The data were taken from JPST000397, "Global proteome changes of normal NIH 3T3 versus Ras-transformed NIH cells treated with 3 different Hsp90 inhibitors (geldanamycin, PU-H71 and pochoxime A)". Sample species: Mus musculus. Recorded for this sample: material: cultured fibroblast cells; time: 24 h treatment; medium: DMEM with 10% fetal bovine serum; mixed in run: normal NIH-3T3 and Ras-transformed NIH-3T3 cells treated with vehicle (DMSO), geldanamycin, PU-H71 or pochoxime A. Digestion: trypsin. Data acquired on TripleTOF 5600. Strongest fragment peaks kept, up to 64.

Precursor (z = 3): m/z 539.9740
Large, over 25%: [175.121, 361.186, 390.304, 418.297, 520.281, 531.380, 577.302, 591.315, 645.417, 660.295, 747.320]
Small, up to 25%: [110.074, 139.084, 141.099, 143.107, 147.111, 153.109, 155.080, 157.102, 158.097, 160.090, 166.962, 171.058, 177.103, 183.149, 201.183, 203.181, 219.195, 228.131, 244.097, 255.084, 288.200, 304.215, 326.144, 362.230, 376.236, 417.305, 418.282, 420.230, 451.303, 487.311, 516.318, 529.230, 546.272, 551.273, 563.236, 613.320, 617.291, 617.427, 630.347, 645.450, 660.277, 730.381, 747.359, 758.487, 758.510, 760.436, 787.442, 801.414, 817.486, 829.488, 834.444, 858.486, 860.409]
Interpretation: (itraq8)-ILNLLSPSDGER [99%]
Modified residues: an iTRAQ 8-plex tag on the N-terminus; Precursor error: -2.4 ppm; Matched intensity: 39%; Cleavages seen: 9 of 11; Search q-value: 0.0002; Source protein: General transcription factor IIIC, polypeptide 3 (Gtf3c3, Q3TMP1); Position in protein: 273-284; Measured neutral mass: 1616.900 Da; Stretches of unproven order: S8-D9, G10-E11
Assigned peaks: 175.12 y1 | 361.19 y3 | 390.30 a1 | 418.30 b1 | 531.38 b2 | 563.24 y5 | 617.43 a3 | 645.42 b3 | 660.30 y6 | 747.32 y7 | 758.51 b4 | 860.41 y8